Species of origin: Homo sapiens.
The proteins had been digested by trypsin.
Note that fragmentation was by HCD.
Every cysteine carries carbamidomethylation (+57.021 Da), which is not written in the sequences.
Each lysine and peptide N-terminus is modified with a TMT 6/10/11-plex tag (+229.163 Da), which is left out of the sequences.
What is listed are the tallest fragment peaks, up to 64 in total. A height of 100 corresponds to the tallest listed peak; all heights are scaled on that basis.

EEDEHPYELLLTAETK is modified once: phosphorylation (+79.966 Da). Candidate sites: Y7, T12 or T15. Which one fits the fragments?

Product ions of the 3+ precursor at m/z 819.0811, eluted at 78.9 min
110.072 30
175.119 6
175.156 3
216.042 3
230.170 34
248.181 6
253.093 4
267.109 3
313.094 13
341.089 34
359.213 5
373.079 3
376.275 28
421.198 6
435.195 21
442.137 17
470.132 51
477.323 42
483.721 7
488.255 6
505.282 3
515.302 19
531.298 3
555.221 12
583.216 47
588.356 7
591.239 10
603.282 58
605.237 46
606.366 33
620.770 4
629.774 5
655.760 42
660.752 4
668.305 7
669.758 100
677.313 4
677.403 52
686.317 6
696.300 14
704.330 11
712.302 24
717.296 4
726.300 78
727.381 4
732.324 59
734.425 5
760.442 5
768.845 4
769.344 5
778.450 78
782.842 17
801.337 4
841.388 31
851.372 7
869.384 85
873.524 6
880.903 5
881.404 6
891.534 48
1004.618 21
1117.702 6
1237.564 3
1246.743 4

Assigned site Y7: EEDEHPY(+79.97)ELLLTAETK. With the modification on Y7 there is a fit to b8²⁺ at 669.758, b9²⁺ at 726.300 and y5 at 778.450; with it on T12 there is not. Localization to Y7 is in line with b8²⁺ at 669.758, b9²⁺ at 726.300 and y5 at 778.450; localization to T15 is not.

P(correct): 90%
Marked peaks: 376.275 = y1, 477.323 = y2, 606.366 = y3, 677.403 = y4, 778.450 = y5, 891.534 = y6, 1004.618 = y7, 1117.702 = y8, 1246.743 = y9, 359.213 = b1, 488.255 = b2, 603.282 = b3, 732.324 = b4, 869.384 = b5, 435.195 = b5²⁺, 483.721 = b6²⁺, 605.237 = b7²⁺, 669.758 = b8²⁺, 726.300 = b9²⁺, 782.842 = b10²⁺, 588.356 = y3-H2O, 760.442 = y5-H2O, 873.524 = y6-H2O, 851.372 = b5-H2O, 660.752 = b8-H2O²⁺, 717.296 = b9-H2O²⁺, 880.903 = b12-H2O²⁺, 704.330 = a4, 841.388 = a5, 267.109 = internal EH, 313.094 = internal PY(+79.97)-CO, 341.089 = internal PY(+79.97), 373.079 = internal Y(+79.97)E, 470.132 = internal PY(+79.97)E, 583.216 = internal PY(+79.97)EL, 696.300 = internal PY(+79.97)ELL, 110.072 = imm. H, 216.042 = imm. Y(ph), 230.170 = cleaved tag, 881.404 = b12-H2O²⁺ M+1